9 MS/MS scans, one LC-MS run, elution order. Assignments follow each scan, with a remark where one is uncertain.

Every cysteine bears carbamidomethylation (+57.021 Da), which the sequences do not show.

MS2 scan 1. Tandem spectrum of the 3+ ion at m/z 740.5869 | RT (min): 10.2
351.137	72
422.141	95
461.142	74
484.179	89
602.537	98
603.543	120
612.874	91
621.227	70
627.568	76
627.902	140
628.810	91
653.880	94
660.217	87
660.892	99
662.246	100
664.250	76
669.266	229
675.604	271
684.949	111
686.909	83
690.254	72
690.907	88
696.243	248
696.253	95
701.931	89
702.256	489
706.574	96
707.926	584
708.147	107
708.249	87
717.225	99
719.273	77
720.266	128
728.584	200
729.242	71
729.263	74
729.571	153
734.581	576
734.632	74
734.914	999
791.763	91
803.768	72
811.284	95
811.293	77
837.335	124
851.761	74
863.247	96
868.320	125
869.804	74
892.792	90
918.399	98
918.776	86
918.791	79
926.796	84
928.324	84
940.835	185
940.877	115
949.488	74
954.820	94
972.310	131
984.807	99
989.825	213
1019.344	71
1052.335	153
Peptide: QNGSNDSDRY[Phospho]SDNEEDS[Phospho]K (confidence 0.20); alternatively QNGSNDSDRY[Phospho]S[Phospho]DNEEDSK (confidence 0.15); alternatively QNGSNDS[Phospho]DRY[Phospho]SDNEEDSK (confidence 0.10); alternatively QNGSNDS[Phospho]DRYS[Phospho]DNEEDSK (confidence 0.05)
Positional isomers that this scan does not fully resolve.
Observed mass: 2218.739 Da
Ion assignments (top candidate): 734.914 -> precursor-NH3+++, 707.926 -> precursor-H3PO4+++, 734.581 -> precursor-H2O+++, 868.320 -> y14-H3PO4++, 811.284 -> y13-H3PO4++, 484.179 -> b5-NH3+, 851.761 -> y13-NH3++

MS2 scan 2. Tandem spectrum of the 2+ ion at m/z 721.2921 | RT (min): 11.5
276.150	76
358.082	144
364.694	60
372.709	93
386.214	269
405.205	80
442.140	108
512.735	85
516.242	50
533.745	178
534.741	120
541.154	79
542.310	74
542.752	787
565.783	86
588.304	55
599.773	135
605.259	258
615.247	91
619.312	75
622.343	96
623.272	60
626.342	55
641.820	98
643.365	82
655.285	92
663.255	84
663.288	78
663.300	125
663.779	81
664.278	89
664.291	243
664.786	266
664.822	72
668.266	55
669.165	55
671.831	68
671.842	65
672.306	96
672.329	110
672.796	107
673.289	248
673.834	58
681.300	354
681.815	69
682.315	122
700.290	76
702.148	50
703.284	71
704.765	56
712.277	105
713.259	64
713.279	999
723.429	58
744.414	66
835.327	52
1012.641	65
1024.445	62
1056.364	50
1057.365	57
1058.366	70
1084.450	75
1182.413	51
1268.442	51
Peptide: Y[Phospho]NPY[Phospho]TTRPNR (confidence 0.95)
Modifications: phosphorylation on Y1 and phosphorylation on Y4 | Calculated mass: 1440.5588 Da | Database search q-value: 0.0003 | Protein match: Nuclear RNA export factor 1 (NXF1, Q9UBU9) | Observed mass: 1440.570 Da | Order not fixed by the main ion series: P3-Y4, P8-R10
Ion assignments: 542.752 -> y8++, 386.214 -> y3+, 533.745 -> y8-H2O++, 358.082 -> b2+, 599.773 -> y9++, 442.140 -> int PY[Phospho]T, 712.277 -> precursor-H2O++, 672.306 -> precursor-H3PO4++, 372.709 -> y6++, 643.365 -> y5+, 542.310 -> y4+, 1058.366 -> b7+ 13C2, 744.414 -> y6+, 1057.365 -> b7+ 13C, 626.342 -> y5-NH3+, 1056.364 -> b7+

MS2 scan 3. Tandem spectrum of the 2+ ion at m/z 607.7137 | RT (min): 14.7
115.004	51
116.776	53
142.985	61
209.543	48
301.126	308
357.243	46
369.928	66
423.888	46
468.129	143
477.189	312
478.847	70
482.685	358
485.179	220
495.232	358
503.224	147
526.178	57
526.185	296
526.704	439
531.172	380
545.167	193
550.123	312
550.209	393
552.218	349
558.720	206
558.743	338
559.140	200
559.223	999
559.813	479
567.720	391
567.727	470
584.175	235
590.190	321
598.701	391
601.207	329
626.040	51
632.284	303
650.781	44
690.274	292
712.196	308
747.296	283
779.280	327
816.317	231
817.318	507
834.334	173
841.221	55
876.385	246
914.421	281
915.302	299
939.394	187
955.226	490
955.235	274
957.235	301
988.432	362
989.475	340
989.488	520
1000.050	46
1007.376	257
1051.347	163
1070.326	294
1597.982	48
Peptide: YHS[Phospho]DEY[Phospho]IK (confidence 0.98)
Modifications: phosphorylation on S3 and phosphorylation on Y6 | Calculated mass: 1213.4094 Da | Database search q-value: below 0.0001 | Protein match: Histone deacetylase 2 (HDAC2, Q92769) | Observed mass: 1213.413 Da | Order not fixed by the main ion series: D4-E5, I7-K8
Ion assignments: 955.226 -> b6+, 598.701 -> precursor-H2O++, 477.189 -> y7-H3PO4++, 301.126 -> b2+, 712.196 -> b5+, 747.296 -> y5+, 816.317 -> y6-H3PO4+, 485.179 -> b4-H3PO4+, 558.720 -> precursor-H3PO4++, 1051.347 -> y7+, 503.224 -> y3+, 468.129 -> b3+, 526.178 -> y7++

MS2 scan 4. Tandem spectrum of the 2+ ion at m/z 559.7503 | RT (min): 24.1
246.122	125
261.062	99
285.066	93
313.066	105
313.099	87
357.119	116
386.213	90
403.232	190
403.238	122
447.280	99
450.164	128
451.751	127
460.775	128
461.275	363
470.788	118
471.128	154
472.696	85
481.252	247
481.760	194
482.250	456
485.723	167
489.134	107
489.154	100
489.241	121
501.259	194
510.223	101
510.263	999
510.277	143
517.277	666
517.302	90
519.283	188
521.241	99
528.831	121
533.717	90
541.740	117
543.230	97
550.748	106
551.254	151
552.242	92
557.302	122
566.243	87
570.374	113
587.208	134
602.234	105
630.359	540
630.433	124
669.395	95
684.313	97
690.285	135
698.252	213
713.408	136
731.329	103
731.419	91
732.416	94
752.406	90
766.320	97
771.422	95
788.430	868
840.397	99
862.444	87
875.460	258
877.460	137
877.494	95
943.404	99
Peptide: Y[Phospho]SGTLNLDR (confidence 0.95)
Modifications: phosphorylation on Y1 | Calculated mass: 1117.4805 Da | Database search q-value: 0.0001 | Protein match: Fatty acid synthase (FASN, P49327) | Observed mass: 1117.486 Da | Order not fixed by the main ion series: G3-T4, L7-R9
Ion assignments: 788.430 -> y7+, 517.277 -> y4+, 630.359 -> y5+, 875.460 -> y8+, 698.252 -> b6-H2O+, 403.232 -> y3+, 471.128 -> b4-H2O+, 489.134 -> b4+, 550.748 -> precursor-H2O++

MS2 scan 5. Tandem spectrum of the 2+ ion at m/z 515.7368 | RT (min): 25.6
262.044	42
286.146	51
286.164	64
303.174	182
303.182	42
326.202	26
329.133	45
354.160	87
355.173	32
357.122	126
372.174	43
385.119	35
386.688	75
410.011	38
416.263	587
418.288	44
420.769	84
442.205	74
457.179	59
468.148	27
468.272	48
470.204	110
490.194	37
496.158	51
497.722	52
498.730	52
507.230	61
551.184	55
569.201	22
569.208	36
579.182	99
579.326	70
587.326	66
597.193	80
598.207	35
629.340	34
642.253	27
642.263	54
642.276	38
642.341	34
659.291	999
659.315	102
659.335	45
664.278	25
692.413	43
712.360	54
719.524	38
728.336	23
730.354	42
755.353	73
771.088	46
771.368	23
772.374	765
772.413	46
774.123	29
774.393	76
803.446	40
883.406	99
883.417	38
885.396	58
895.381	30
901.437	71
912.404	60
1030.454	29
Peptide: EELY[Phospho]LQR (confidence 0.98)
Modifications: phosphorylation on Y4 | Calculated mass: 1029.4532 Da | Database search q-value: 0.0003 | Protein match: Structural maintenance of chromosomes protein 4 (SMC4, Q9NTJ3) | Observed mass: 1029.459 Da | Order not fixed by the main ion series: Q6-R7
Ion assignments: 659.291 -> y4+, 772.374 -> y5+, 416.263 -> y3+, 303.174 -> y2+, 357.122 -> int LY[Phospho], 470.204 -> int LY[Phospho]L, 883.406 -> y6-H2O+, 354.160 -> b3-H2O+, 597.193 -> b4-H2O+, 386.688 -> y5++, 442.205 -> y6-H2O++, 755.353 -> y5-NH3+, 507.230 -> precursor-NH3++, 642.263 -> y4-NH3+, 286.146 -> y2-NH3+, 372.174 -> b3+, 1030.454 -> precursor+

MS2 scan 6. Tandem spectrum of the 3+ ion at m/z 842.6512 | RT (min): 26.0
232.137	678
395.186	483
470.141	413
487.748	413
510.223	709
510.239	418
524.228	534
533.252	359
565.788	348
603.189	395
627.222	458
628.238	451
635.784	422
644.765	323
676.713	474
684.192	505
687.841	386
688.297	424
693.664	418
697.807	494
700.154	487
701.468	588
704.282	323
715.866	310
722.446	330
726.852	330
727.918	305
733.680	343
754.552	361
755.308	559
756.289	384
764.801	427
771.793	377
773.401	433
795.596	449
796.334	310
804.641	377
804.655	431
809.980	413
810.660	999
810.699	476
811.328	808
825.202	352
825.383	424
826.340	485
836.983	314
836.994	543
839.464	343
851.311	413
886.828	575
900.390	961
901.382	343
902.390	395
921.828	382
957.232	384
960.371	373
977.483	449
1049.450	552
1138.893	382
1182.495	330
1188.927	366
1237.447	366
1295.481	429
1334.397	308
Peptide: KVVDY[Phospho]SQFQES[Phospho]DDADEDYGR (confidence 0.45); alternatively KVVDY[Phospho]SQFQESDDADEDY[Phospho]GR (confidence 0.35)
Positional isomers that this scan does not fully resolve.
Protein match: Nuclear ubiquitous casein and cyclin-dependent kinase substrate 1 (NUCKS1, Q9H1E3) | Observed mass: 2524.932 Da
Ion assignments (top candidate): 900.390 -> b7+, 510.223 -> y4+, 232.137 -> y2+, 886.828 -> b14++, 755.308 -> b6-NH3+, 524.228 -> b8++, 627.222 -> y11-H3PO4++, 764.801 -> y13-H3PO4++, 809.980 -> precursor-H3PO4+++, 851.311 -> b13++, 603.189 -> y10-NH3++, 1138.893 -> b18-H2O++, 836.983 -> precursor-NH3+++, 1334.397 -> y11-NH3+

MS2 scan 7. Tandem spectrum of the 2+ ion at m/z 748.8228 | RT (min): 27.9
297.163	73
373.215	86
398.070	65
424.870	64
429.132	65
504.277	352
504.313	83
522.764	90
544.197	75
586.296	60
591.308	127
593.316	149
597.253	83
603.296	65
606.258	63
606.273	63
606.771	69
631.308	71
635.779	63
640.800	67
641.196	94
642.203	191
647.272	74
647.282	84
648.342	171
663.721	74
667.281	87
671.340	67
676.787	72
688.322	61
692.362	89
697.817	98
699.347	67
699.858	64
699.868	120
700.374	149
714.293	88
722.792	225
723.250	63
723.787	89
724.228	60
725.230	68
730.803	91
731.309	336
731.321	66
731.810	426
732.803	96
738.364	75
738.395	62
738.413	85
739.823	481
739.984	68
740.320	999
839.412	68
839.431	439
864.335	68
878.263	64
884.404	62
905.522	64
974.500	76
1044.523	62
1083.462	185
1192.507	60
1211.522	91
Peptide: QGTQY[Phospho]TFSSIER (confidence 0.55); alternatively QGT[Phospho]QYTFSSIER (confidence 0.35)
Positional isomers that this scan does not fully resolve.
Protein match: FACT complex subunit SSRP1 (SSRP1, Q08945) | Observed mass: 1495.631 Da
Ion assignments (top candidate): 740.320 -> precursor-NH3++, 739.823 -> precursor-H2O++, 839.431 -> y7+, 504.277 -> y4+, 591.308 -> y5+, 641.196 -> b5-NH3+, 647.282 -> y10-H2O++, 597.253 -> y9-NH3++, 738.364 -> y6+, 1192.507 -> y9-H2O+

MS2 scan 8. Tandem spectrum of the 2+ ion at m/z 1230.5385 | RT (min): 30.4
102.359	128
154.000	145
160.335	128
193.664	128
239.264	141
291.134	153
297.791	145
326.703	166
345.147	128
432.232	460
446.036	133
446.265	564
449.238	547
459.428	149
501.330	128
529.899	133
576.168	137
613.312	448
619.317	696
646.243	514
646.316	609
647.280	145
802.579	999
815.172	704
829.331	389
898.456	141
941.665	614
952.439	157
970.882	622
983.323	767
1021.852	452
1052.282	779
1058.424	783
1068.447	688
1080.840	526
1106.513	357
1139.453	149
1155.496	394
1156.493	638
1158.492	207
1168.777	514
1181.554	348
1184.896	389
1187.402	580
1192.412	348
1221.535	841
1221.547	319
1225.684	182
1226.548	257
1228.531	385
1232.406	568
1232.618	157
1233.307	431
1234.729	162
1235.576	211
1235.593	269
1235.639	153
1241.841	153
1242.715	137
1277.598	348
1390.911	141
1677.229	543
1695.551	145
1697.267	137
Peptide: SLFTSQPSGEAEAPQTTDS[Phospho]PTTK (confidence 0.85)
Modifications: phosphorylation on S19 | Calculated mass: 2459.0741 Da | Protein match: Inactive tyrosine-protein kinase PEAK1 (PEAK1, Q9H792) | Observed mass: 2459.062 Da | Order not fixed by the main ion series: S1-T4, S5-E12, Q15-T16, T17-S19, P20-K23
Ion assignments: 1221.535 -> precursor-H2O++, 1058.424 -> y9+, 646.316 -> b6-H2O+, 446.265 -> y4+, 449.238 -> b4+, 1155.496 -> y10+, 829.331 -> y7+, 1181.554 -> precursor-H3PO4++, 1226.548 -> y11+

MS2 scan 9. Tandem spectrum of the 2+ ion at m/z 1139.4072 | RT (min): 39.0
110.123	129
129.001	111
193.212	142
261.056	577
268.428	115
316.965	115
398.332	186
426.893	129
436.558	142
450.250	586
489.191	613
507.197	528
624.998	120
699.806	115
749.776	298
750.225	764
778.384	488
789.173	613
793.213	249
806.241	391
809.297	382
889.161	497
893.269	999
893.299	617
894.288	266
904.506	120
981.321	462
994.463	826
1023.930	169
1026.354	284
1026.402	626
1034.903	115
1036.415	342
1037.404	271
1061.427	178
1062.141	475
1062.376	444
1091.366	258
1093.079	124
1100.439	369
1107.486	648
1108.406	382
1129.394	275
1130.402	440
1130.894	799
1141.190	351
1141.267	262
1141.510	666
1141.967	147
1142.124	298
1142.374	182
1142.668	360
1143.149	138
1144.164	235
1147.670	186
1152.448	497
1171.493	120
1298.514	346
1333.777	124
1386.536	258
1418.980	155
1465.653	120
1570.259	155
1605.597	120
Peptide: SAAEM[Oxidation]Y[Phospho]GSSFDLDY[Phospho]DFQR (confidence 0.75); alternatively S[Phospho]AAEM[Oxidation]YGSSFDLDY[Phospho]DFQR (confidence 0.10)
Positional isomers that this scan does not fully resolve.
Protein match: Isoform C1 of Heterogeneous nuclear ribonucleoproteins C1/C2 (HNRNPC, P07910-2) | Observed mass: 2276.800 Da
Ion assignments (top candidate): 893.269 -> b8+, 1130.894 -> precursor-NH3++, 450.250 -> y3+, 1130.402 -> precursor-H2O++, 806.241 -> b7+, 1298.514 -> y9+, 1036.415 -> y7+

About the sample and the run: Derived from Homo sapiens. Conditions of this sample: strain: HEK293T; material: cell lysate; extract: TiO2 phosphopeptide enrichment. Digested with trypsin.